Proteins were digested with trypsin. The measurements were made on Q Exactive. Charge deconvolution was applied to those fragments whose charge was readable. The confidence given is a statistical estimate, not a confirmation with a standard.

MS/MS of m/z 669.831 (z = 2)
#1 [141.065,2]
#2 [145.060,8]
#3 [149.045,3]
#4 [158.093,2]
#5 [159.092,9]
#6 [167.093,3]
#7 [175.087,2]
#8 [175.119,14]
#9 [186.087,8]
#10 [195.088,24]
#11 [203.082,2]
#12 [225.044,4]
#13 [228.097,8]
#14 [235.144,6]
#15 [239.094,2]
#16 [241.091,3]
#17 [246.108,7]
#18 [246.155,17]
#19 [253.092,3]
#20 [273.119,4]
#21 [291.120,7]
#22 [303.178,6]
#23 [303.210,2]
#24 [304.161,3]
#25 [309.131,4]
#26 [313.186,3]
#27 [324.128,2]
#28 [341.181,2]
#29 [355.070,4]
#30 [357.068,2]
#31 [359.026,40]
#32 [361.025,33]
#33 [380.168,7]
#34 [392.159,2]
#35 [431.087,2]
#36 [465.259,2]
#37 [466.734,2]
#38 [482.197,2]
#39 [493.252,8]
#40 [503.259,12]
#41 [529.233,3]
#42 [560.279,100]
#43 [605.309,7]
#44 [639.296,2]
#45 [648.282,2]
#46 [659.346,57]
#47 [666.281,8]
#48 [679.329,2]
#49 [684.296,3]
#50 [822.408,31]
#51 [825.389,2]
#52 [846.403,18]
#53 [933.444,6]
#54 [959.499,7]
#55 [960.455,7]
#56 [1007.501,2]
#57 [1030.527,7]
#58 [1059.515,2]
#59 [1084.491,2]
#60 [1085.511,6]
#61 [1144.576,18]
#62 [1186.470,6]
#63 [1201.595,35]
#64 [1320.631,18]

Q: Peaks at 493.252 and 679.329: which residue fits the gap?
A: Gap 186.077: tryptophan (W), residue mass 186.079.

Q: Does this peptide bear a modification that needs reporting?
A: No modifications to list.

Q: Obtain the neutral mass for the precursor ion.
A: Take the m/z, subtract 1.00728, multiply what remains by 2, and you get 1337.647 Da.

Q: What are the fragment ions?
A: y(2) (304.161), y(6) (846.403), y(7) (959.499), y(8) (1030.527), y(9) (1144.576), y(10) (1201.595), b(2) (195.088), b(3) (309.131), b(4) (380.168), b(5) (493.252), b(6) (679.329), y(4)-18 (529.233), b(3)-18 (291.120), a(2) (167.093), a(5) (465.259), imm W (159.092)

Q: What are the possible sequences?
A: HGNALWLNERE - 99%

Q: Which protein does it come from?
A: Propionyl-CoA carboxylase alpha chain, mitochondrial (pcca-1, Q19842), residues 265 to 275.

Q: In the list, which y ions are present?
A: y2, y6, y7, y8, y9 and y10.

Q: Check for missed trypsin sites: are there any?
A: 1, C-terminal to R10.